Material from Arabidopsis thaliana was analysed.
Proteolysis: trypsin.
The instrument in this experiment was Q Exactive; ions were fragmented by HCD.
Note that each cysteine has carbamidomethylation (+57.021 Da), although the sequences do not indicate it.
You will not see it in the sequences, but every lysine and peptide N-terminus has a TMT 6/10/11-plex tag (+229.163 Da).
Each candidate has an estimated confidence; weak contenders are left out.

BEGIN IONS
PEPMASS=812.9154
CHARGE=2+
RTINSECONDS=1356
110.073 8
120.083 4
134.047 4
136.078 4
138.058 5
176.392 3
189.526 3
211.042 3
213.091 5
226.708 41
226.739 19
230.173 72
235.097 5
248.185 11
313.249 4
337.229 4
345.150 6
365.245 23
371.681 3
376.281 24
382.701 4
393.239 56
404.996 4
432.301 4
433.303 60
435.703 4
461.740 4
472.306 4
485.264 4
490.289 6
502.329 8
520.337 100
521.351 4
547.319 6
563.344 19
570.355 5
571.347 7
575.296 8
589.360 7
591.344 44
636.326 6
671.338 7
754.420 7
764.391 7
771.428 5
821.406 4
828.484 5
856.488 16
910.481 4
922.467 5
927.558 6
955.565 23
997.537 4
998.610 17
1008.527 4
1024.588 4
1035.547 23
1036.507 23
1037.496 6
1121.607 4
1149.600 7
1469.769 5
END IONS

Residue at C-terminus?
Aspartate (D)

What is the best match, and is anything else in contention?
YENQGTNLLQTD - 99%

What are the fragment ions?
{"y1 +D": 134.047, "y2 +T": 235.097, "b1 +Y": 393.239, "b3 +EN": 636.326, "b4 +Q": 764.391, "b5 +G": 821.406, "b6 +T": 922.467, "b7 +N": 1036.507, "b8 +L": 1149.600, "y3-H2O": 345.150, "a1": 365.245, "a8": 1121.607, "immonium Y": 136.078, "intact tag": 230.173, "b7 M+1": 1037.496}

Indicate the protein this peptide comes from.
Glutathione S-transferase F2 (GSTF2, P46422), residues 79 to 90; it is shared, with other genes numbering 2.

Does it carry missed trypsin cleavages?
Zero.